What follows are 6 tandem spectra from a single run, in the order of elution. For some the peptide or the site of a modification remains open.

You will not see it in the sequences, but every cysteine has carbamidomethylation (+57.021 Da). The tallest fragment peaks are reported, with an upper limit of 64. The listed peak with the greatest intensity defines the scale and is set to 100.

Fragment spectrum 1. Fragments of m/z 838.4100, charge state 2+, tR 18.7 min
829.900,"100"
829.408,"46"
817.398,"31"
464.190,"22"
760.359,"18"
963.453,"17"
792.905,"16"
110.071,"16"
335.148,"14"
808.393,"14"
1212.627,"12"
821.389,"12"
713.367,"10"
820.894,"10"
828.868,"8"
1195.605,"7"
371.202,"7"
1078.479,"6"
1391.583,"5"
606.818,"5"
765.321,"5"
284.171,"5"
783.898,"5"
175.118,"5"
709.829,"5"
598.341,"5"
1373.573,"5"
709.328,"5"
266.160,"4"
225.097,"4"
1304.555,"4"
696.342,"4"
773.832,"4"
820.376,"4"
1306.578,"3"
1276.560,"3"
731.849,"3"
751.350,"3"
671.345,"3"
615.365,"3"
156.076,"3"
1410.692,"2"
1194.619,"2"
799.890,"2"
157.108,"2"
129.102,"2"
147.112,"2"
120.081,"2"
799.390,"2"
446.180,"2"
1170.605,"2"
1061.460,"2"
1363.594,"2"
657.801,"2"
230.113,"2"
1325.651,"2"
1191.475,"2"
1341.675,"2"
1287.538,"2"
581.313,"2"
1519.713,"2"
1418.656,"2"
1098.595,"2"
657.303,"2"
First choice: RGRVEDVVVSDECR - almost certain, 99%
Modified residues: only the fixed ones
Monoisotopic mass: 1674.8108 Da
Source protein: Glucosamine 6-phosphate N-acetyltransferase (GNPNAT1, Q96EK6)
Fragment matches: 175.118 [y1], 335.148 [y2], 464.190 [y3], 765.321 [y6], 963.453 [y8], 1078.479 [y9], 1306.578 [y11], 731.849 [y12 2+], 1519.713 [y13], 760.359 [y13 2+], 598.341 [b5], 713.367 [b6], 1212.627 [b11], 606.818 [b11 2+], 1341.675 [b12], 671.345 [b12 2+], 751.350 [b13 2+], 157.108 [y1-H2O], 446.180 [y3-H2O], 1061.460 [y9-NH3], 581.313 [b5-NH3], 696.342 [b6-NH3], 1194.619 [b11-H2O], 1195.605 [b11-NH3], 829.408 [prec-H2O 2+], 829.900 [prec-NH3 2+]

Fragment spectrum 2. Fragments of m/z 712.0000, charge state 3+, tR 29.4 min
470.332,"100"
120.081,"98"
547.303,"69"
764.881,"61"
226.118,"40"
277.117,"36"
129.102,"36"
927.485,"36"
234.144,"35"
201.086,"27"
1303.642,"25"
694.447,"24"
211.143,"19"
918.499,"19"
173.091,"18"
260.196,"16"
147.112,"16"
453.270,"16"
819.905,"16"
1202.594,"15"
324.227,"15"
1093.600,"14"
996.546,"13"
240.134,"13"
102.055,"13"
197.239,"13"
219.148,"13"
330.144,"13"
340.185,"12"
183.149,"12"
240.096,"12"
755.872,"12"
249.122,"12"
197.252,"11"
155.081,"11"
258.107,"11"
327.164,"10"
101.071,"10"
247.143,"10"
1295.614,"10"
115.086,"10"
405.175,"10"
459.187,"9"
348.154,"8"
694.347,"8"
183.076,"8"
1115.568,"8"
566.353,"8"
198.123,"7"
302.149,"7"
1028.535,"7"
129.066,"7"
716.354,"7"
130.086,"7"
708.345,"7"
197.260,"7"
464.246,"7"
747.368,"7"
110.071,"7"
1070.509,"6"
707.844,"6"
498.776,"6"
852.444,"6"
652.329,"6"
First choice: EAFEQ(+0.98)PQTSSTPPRDLDSK - highly likely, 90%; EAFEQPQTSSTPPRDLDSK picked at isotope +1 - less likely, 5%
Deamidation and a 13C precursor both add about 1 Da.
Modified residues: deamidation on Q5
Monoisotopic mass: 2132.9862 Da
Source protein: Dual specificity mitogen-activated protein kinase kinase 6 (MAP2K6, P52564)
Fragment matches for the first candidate: 147.112 [y1], 234.144 [y2], 927.485 [y8], 464.246 [y8 2+], 1028.535 [y9], 1115.568 [y10], 1202.594 [y11], 1303.642 [y12], 652.329 [y12 2+], 716.354 [y13 2+], 764.881 [y14 2+], 201.086 [b2], 348.154 [b3], 129.102 [y1-H2O], 130.086 [y1-NH3], 707.844 [y13-NH3 2+], 755.872 [y14-H2O 2+], 183.076 [b2-H2O], 330.144 [b3-H2O], 459.187 [b4-H2O], 102.055 [a1], 173.091 [a2], 327.164 [internal PQT], 694.347 [internal PPRDLD], 101.071 [Imm-Q], 120.081 [Imm-F], 708.345 [y13-NH3 2+ M+1]

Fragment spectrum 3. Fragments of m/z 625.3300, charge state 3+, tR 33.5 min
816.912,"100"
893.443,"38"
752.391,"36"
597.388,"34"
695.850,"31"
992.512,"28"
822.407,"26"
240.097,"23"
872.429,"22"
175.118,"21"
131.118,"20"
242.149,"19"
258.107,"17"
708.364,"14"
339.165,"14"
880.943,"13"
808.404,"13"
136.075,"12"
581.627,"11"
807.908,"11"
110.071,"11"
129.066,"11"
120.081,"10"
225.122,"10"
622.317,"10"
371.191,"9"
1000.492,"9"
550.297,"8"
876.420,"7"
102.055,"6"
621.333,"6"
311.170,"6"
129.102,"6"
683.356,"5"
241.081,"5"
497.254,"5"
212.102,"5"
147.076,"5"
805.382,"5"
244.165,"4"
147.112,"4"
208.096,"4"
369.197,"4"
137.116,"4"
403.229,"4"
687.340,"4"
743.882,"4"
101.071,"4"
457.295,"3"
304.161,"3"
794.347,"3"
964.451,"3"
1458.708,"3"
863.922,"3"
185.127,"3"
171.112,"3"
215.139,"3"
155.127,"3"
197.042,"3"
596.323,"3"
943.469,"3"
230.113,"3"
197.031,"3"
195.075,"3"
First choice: LQEIFSRGPYSVQGHR - highly likely, 90%
Modified residues: none
Monoisotopic mass: 1872.9595 Da
Source protein: Lysine-specific demethylase 3B (KDM3B, Q7LBC6)
Fragment matches: 175.118 [y1], 369.197 [y3], 497.254 [y4], 596.323 [y5], 683.356 [y6], 943.469 [y8], 1000.492 [y9], 622.317 [y11 2+], 695.850 [y12 2+], 752.391 [y13 2+], 816.912 [y14 2+], 880.943 [y15 2+], 242.149 [b2], 371.191 [b3], 687.340 [y12-NH3 2+], 743.882 [y13-NH3 2+], 807.908 [y14-H2O 2+], 808.404 [y14-NH3 2+], 872.429 [y15-NH3 2+], 225.122 [b2-NH3], 230.113 [internal QE-CO], 240.097 [internal QE-H2O], 258.107 [internal QE], 101.071 [Imm-Q], 102.055 [Imm-E], 110.071 [Imm-H], 120.081 [Imm-F], 136.075 [Imm-Y]

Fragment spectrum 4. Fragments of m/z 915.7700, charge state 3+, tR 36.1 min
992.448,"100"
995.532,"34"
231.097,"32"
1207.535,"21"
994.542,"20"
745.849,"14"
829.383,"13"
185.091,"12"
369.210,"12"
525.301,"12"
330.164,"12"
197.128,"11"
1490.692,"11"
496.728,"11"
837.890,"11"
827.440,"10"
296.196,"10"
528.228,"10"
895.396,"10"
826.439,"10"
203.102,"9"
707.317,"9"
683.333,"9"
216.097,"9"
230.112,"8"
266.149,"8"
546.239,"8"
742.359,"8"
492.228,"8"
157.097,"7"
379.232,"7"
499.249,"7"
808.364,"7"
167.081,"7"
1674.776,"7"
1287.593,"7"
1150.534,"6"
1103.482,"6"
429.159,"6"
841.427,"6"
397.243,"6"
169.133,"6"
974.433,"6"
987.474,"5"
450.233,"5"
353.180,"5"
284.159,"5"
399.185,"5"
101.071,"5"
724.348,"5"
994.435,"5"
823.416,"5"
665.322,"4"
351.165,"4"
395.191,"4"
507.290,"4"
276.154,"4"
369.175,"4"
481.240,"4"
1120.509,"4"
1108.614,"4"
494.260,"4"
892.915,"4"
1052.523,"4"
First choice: TEVSEPVVTQPSPSVSQPSTSQSEEK picked at isotope +1 - highly likely, 90%
Modified residues: none
Monoisotopic mass: 2743.3036 Da
Source protein: AN1-type zinc finger protein 5 (ZFAND5, O76080)
Fragment matches: 276.154 [y2], 203.102 [y3 2+], 492.228 [y4], 707.317 [y6], 808.364 [y7], 895.396 [y8], 992.448 [y9], 496.728 [y9 2+], 1120.509 [y10], 1207.535 [y11], 1490.692 [y14], 745.849 [y14 2+], 1674.776 [y16], 837.890 [y16 2+], 231.097 [b2], 330.164 [b3], 546.239 [b5], 742.359 [b7], 841.427 [b8], 974.433 [y9-H2O], 1103.482 [y10-NH3], 829.383 [y16-NH3 2+], 892.915 [y17-H2O 2+], 399.185 [b4-H2O], 528.228 [b5-H2O], 724.348 [b7-H2O], 823.416 [b8-H2O], 1052.523 [b10-H2O], 157.097 [internal PS-CO], 167.081 [internal PS-H2O], 169.133 [internal PV-CO], 185.091 [internal PS], 197.128 [internal PV], 216.097 [internal SQ], 230.112 [internal TQ], 266.149 [internal PSV-H2O], 284.159 [internal PSV], 296.196 [internal PVV], 369.175 [internal PSPS], 397.243 [internal PVVT], 499.249 [internal PSVSQ], 525.301 [internal PVVTQ], 101.071 [Imm-Q]

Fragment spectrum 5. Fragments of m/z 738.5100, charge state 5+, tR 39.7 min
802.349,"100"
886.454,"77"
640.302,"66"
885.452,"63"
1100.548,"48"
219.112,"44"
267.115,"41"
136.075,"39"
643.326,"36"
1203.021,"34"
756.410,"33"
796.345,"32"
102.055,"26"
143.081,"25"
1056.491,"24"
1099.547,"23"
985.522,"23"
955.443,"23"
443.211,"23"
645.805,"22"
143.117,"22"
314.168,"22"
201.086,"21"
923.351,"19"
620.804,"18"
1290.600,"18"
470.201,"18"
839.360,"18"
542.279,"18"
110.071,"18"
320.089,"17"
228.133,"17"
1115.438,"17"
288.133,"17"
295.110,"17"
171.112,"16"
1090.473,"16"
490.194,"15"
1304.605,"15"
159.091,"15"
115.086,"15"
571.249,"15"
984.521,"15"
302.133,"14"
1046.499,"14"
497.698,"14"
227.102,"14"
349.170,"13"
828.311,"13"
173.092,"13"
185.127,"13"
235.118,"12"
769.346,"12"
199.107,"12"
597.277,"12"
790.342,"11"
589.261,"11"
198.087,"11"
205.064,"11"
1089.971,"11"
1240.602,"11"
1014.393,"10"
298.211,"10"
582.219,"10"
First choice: YMGTESQGSAAAEPEDDSFHWTPHTSVEPGHSDK picked at isotope +1 - about even, 55%; YMGTESQ(+0.98)GSAAAEPEDDSFHWTPHTSVEPGHSDK - less likely, 30%
Deamidation and a 13C precursor both add about 1 Da.
Source protein: Transport and Golgi organization protein 1 homolog (MIA3, Q5JRA6)
Fragment matches for the first candidate: 349.170 [y3], 640.302 [y6], 769.346 [y7], 955.443 [y9], 1056.491 [y10], 597.277 [y11 2+], 1290.600 [y12], 645.805 [y12 2+], 1089.971 [y19 2+], 1203.021 [y21 2+], 802.349 [y21 3+], 295.110 [b2], 582.219 [b5], 923.351 [b9-H2O], 267.115 [a2], 102.055 [Imm-E], 110.071 [Imm-H], 136.075 [Imm-Y], 159.091 [Imm-W], 1090.473 [y19 2+ M+1]

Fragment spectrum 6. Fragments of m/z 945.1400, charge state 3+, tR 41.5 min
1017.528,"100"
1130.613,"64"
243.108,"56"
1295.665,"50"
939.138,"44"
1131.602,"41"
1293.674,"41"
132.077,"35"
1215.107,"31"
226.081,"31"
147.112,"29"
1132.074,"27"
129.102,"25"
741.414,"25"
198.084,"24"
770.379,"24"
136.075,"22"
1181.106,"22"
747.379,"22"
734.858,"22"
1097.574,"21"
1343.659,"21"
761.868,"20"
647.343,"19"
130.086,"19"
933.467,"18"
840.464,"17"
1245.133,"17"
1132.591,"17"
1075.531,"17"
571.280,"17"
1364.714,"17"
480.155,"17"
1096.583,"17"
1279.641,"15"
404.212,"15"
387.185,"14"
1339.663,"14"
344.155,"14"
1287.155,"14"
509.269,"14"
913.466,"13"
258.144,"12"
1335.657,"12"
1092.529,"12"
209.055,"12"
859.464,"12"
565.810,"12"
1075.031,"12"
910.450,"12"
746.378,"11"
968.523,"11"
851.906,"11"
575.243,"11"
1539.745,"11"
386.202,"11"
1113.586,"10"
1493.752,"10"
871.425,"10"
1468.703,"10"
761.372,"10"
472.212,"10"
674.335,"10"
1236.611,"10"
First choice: NQTQVLRQQQDEAYLASLRADQEK picked at isotope +1 - highly likely, 90%
Modified residues: none
Monoisotopic mass: 2831.4162 Da
Source protein: FAS-associated factor 2 (FAF2, Q96CS3)
Fragment matches: 147.112 [y1], 404.212 [y3], 746.378 [y6], 859.464 [y7], 1017.528 [y9], 509.269 [y9 2+], 1130.613 [y10], 565.810 [y10 2+], 1293.674 [y11], 647.343 [y11 2+], 1364.714 [y12], 1493.752 [y13], 747.379 [y13 2+], 1075.031 [y18 2+], 1181.106 [y20 2+], 1245.133 [y21 2+], 1295.665 [y22 2+], 243.108 [b2], 344.155 [b3], 472.212 [b4], 571.280 [b5], 840.464 [b7], 968.523 [b8], 1096.583 [b9], 1339.663 [b11], 1468.703 [b12], 734.858 [b12 2+], 1539.745 [b13], 770.379 [b13 2+], 851.906 [b14 2+], 1215.107 [b21 2+], 1343.659 [b23 2+], 129.102 [y1-H2O], 130.086 [y1-NH3], 258.144 [y2-H2O], 386.202 [y3-H2O], 387.185 [y3-NH3], 1113.586 [y10-NH3], 1236.611 [y21-NH3 2+], 1287.155 [y22-NH3 2+], 226.081 [b2-NH3], 761.372 [b13-H2O 2+], 761.868 [b13-NH3 2+], 939.138 [prec-NH3 3+], 136.075 [Imm-Y], 1075.531 [y18 2+ M+1]

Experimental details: Species sampled: Homo sapiens. Conditions of this sample: strain: HEK293; material: cells; extract: total proteome; method: SILAC labelling; fraction: 09. Protein digestion was performed with trypsin. Fragmented by HCD.